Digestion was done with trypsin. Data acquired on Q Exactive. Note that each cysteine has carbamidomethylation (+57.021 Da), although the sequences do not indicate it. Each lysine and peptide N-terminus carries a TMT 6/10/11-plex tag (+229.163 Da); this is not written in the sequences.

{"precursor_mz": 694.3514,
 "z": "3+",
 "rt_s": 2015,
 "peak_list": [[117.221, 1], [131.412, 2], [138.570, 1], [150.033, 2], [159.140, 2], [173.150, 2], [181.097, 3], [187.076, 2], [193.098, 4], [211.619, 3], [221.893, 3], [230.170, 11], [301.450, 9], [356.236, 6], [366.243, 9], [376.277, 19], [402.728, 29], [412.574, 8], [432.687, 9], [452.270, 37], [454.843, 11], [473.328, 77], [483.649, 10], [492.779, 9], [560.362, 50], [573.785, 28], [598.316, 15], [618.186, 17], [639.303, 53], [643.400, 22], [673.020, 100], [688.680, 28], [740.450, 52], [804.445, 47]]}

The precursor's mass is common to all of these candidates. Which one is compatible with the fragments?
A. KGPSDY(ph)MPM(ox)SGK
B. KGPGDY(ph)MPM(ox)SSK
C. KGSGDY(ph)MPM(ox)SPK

KGSGDY(ph)MPM(ox)SPK, option C. Series b and y, matched ions: 1 for A, 1 for B and 9 for C.

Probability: 0.99
Peaks accounted for:
230.170,tag ion
366.243,b3^2+
376.277,y1
402.728,y5^2+
452.270,b5^2+
473.328,y2
560.362,y3
573.785,b6^2+
639.303,b7^2+
643.400,y4-64
673.020,precursor-64^3+
688.680,precursor-17^3+
740.450,y5-64
804.445,y5